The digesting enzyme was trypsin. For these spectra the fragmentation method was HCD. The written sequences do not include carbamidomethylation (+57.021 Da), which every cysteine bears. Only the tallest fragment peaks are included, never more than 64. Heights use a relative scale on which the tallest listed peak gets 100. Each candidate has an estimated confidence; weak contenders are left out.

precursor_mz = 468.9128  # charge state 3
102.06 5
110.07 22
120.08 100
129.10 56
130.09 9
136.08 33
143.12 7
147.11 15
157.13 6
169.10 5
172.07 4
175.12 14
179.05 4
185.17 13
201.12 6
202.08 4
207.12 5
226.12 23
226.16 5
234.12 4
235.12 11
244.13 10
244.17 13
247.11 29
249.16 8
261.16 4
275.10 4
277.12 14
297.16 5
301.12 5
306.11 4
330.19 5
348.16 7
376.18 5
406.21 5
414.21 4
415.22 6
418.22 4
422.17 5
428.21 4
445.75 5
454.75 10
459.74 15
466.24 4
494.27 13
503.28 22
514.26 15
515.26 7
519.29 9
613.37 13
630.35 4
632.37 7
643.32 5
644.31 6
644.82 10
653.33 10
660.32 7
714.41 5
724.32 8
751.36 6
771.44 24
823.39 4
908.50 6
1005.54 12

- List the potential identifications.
  VNGEPHGTPEIVR (confidence 99%)

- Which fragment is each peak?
  175.12	y1 +R
613.37	y5
714.41	y6 +T
771.44	y7 +G
908.50	y8 +H
454.75	y8^2
1005.54	y9 +P
503.28	y9^2
653.33	y12^2 +NGE
445.75	y8-18^2
494.27	y9-18^2
644.82	y12-17^2
301.12	int(NGE)
102.06	immonium E
110.07	immonium H

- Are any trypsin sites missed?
  No, none.

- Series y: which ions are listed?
  y1, y5, y6, y7, y8, y9 and y12.

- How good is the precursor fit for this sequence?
  Against the calculated m/z of 468.9125, the error is +0.6 ppm.